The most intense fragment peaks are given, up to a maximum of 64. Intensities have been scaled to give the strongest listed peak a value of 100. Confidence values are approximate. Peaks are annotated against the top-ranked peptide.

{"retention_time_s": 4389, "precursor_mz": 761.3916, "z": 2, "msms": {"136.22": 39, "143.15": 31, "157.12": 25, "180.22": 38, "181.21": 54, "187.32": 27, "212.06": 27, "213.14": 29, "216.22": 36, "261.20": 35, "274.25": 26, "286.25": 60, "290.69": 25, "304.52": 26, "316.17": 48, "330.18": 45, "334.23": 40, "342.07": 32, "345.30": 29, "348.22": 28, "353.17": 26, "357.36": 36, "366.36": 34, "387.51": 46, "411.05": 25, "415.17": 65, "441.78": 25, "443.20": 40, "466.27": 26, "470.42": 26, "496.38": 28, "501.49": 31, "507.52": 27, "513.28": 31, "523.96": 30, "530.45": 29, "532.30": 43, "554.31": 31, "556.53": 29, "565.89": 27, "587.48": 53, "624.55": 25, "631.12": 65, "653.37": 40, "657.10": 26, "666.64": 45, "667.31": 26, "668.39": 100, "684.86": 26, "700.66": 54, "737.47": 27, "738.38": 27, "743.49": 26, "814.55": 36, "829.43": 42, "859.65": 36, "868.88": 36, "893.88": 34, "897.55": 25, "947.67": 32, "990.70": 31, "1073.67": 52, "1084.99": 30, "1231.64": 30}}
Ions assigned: y6 (530.45) | y7 (587.48) | y8 (700.66) | y9 (814.55) | y11 (1073.67) | b3 (286.25) | a2 (143.15) | immonium Y (136.22)
Best match: AVDYC[Carbamidomethyl]VNIGGVVGAK
Probability correct: 90%
Molecular formula: C66H108N18O21S | Mass error: +1.9 ppm | Cleavages seen: 6 of 14 | Source protein: SLH family protein (DR_1124, Q9RVA5) | Position in protein: 273-287 | Stretches of unproven order: A1-D3, C5-V6, G10-K15

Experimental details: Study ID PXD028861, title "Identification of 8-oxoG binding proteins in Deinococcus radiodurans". Origin (species): Deinococcus radiodurans R1 = ATCC 13939 = DSM 20539. Experimental condition: strain: R1 (ATCC 13939); material: whole-cell lysate; genotype: wild type; treatment: 8-oxoG-modified RNA bait; medium: TGY; time: harvested at OD600 0.8; extract: RNA affinity pull-down eluate. enzyme=trypsin. Fragmentation was carried out by HCD. MS2 resolution: low (0.5 m/z tolerance).